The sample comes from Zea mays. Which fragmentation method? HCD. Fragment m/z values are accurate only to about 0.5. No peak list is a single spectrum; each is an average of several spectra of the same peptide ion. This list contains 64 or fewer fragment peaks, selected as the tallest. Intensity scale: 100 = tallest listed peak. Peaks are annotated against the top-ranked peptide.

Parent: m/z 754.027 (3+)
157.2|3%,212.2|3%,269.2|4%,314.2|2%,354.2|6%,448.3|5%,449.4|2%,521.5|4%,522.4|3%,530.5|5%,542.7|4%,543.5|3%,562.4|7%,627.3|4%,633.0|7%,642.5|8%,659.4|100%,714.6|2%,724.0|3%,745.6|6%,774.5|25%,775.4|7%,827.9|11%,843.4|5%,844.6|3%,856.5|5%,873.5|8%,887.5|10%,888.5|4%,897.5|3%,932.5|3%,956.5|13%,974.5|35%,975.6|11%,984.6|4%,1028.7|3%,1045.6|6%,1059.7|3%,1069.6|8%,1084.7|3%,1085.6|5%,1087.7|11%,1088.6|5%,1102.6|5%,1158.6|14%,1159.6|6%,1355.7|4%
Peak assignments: y_4+ 448.3, y_5+ 562.4, y_6+ 659.4, y_7+ 774.5, y_8+ 887.5, y_10+ 1102.6, b_7+ 873.5, b_9+ 1087.7, b_10+ 1158.6, y_1-H2O+ 157.2, y_10-NH3+ 1085.6, b_9-H2O+ 1069.6, b_12-H2O+ 1355.7, b_8-H2O+ or y_9-H2O+ 956.5, y_9+ or b_8+ 974.5, y_7+ isotope 775.4, y_8+ isotope 888.5, b_9+ isotope 1088.6, b_10+ isotope 1159.6
Best match: ILC[Carbamidomethyl]EHGYTLAQSLDPNSEGR
P(correct): 99%
Modifications: carbamidomethylation on C3
Monoisotopic mass: 2259.0590 Da
Explained intensity: 69%
Order not shown by the fragments: I1-Y7, T8-L9, Q11-S12, S17-R20